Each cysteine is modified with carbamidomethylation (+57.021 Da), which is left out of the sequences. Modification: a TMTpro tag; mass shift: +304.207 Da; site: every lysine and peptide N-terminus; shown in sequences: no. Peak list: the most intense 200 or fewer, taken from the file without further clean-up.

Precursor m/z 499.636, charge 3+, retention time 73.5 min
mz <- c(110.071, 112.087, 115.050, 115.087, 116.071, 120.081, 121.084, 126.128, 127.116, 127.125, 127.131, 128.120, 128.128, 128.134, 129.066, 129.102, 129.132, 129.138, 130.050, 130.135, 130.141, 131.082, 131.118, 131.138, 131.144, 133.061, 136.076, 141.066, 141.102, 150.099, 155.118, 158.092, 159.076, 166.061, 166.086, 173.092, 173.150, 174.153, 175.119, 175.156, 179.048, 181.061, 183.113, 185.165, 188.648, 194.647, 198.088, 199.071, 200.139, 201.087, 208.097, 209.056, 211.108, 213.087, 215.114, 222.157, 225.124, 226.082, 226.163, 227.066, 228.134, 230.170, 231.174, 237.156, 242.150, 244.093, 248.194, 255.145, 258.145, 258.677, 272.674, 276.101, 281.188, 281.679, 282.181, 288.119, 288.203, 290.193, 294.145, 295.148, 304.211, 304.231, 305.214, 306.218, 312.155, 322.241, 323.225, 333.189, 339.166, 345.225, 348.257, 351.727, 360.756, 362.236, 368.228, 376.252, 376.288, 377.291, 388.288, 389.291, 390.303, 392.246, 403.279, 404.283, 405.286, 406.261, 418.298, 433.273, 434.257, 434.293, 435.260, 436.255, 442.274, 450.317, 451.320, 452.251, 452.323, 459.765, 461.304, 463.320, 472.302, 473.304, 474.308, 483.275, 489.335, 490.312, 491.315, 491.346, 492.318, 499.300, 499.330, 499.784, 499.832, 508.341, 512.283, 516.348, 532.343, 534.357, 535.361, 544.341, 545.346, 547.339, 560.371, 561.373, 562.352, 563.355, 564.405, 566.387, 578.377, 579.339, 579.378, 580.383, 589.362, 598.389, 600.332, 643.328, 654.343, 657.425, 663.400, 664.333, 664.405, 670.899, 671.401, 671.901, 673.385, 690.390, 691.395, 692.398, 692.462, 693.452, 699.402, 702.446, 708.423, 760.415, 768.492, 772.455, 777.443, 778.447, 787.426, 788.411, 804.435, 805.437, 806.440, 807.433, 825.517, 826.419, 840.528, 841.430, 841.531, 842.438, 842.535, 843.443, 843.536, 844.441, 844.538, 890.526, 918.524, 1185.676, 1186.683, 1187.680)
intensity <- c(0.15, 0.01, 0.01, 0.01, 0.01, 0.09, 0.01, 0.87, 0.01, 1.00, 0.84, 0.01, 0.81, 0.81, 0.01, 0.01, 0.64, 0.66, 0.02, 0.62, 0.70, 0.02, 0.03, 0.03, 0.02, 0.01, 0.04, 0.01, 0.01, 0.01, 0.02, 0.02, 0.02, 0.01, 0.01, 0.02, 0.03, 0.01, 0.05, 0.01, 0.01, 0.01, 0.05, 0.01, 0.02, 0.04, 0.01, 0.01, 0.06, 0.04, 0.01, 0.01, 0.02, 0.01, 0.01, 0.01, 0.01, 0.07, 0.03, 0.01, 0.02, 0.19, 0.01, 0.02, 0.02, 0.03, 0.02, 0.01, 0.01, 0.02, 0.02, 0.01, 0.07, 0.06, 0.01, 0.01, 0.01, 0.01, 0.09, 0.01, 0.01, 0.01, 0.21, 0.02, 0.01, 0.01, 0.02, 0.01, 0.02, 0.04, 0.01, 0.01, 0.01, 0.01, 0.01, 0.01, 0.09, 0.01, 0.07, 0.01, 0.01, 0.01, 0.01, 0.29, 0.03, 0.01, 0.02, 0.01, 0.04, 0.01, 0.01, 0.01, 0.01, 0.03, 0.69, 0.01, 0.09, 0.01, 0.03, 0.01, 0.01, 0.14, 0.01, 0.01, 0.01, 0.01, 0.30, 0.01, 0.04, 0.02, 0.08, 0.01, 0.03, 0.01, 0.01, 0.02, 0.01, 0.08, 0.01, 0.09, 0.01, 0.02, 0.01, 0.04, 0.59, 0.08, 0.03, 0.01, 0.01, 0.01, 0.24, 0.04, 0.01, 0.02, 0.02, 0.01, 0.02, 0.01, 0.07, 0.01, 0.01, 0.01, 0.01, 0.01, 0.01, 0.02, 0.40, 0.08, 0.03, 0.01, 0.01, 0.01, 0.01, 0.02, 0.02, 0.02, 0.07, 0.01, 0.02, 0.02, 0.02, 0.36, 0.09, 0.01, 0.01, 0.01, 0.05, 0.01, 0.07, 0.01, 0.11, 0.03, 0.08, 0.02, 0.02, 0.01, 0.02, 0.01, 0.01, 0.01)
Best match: VSAENLQK, secure
Modifications: only the fixed ones
Formula: C53[13C]14H115N13[15N]4O20
Share of listed intensity explained: 81%
Cleavages seen: 7 of 7
Measured neutral mass: 1495.886 Da
Residues the ladder does not order: none
Interpreted peaks: reporter ion = 127.13; reporter ion = 126.13; reporter ion = 127.13; reporter ion = 128.13; reporter ion = 128.13; reporter ion = 130.14; y1 = 451.32; reporter ion = 129.14; reporter ion = 129.13; reporter ion = 130.14; b3 = 562.35; b4 = 691.40; b5 = 805.44; b2 = 491.32; b1 = 404.28; y2 = 579.38; whole tag = 305.21; b2-18 = 473.30; y1 isotope = 452.32; b3-18 = 544.34; a1 = 376.29; b5 isotope = 806.44; b4 isotope = 692.40; b3 isotope = 563.36; a3 = 534.36; a4 = 663.40; EN-18 internal = 226.08; a5 = 777.44; y2-17^2 = 281.68; NL-28 internal = 200.14; y2 isotope = 580.38; AE internal = 201.09; b2 isotope = 492.32; y1^2 = 226.16; b1 isotope = 405.29; reporter ion = 131.14; y3 = 692.46; EN internal = 244.09; reporter ion = 131.14; SA internal = 159.08; NL internal = 228.13; b5-17 = 788.41; SA-28 internal = 131.08; b5-18 = 787.43; b6 = 918.52; whole tag isotope = 306.22; LQ internal = 242.15; AE-28 internal = 173.09; a5 isotope = 778.45; b2-18 isotope = 474.31; y5-17^2 = 459.77; a1 isotope = 377.29; b3-18 isotope = 545.35; a4 isotope = 664.41; a3 isotope = 535.36; y2-17^2 isotope = 282.18; a2 = 463.32; SAE internal = 288.12; y2^2 = 290.19; b4-18 = 673.39; y1-17 = 434.29; a6 = 890.53; SA-18 internal = 141.07

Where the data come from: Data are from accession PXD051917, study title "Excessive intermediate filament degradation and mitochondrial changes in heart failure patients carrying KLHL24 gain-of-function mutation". Sampled organism(s): Homo sapiens. Enzymatic digestion was performed using trypsin. The instrument in this experiment was Orbitrap Exploris 480; ions were fragmented by HCD.